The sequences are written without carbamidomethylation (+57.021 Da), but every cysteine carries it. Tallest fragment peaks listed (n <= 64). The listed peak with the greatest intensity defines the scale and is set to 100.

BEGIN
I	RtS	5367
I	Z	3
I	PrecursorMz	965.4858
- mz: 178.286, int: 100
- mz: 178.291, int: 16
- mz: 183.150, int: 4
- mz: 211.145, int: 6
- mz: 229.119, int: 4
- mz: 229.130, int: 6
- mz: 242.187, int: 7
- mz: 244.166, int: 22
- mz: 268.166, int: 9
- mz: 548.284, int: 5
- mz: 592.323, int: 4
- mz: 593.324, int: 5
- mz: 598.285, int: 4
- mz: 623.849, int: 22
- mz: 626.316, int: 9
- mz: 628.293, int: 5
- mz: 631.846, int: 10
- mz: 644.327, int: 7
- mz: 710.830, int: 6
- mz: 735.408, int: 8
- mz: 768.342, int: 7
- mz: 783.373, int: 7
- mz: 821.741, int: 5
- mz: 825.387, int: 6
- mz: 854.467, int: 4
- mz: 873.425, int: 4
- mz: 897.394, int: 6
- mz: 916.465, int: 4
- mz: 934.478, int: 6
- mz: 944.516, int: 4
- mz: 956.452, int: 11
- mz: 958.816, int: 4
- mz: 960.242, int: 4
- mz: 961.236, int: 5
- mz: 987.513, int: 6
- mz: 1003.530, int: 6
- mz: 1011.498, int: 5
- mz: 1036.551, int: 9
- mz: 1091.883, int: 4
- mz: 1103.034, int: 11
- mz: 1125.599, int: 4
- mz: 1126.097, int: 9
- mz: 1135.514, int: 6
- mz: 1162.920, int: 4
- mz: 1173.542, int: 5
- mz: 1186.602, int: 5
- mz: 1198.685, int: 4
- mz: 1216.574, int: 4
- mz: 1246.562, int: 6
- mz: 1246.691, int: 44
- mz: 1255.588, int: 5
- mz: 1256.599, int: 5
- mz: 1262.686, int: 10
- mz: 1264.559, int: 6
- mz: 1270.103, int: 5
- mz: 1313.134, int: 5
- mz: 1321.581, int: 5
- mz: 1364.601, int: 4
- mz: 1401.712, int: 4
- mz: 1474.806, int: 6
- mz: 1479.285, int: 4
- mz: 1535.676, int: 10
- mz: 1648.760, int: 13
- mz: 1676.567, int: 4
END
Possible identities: {"NSVETM[Oxidation]MVNLEGVDIPLGMISQYLPK": "45%", "NSVETMM[Oxidation]VNLEGVDIPLGMISQYLPK": "45%"}
Same sequence; the site is what is uncertain.
Precursor neutral mass: 2893.436 Da
Fragment matches, assuming the first: 1246.691 (y11), 623.849 (y11++), 244.166 (y2), 1648.760 (b15), 1535.676 (b14), 1036.551 (y9), 268.166 (int. PLG), 735.408 (y6), 1474.806 (y13), 1135.514 (b10), 1264.559 (b11), 1321.581 (b12)

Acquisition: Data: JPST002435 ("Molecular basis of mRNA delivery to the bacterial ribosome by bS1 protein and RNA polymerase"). The biological source of the sample is Escherichia coli. Conditions of this sample: fraction: peptide SEC fraction 6. Digestion protease: trypsin. Run on Orbitrap Fusion Lumos, fragmented with HCD.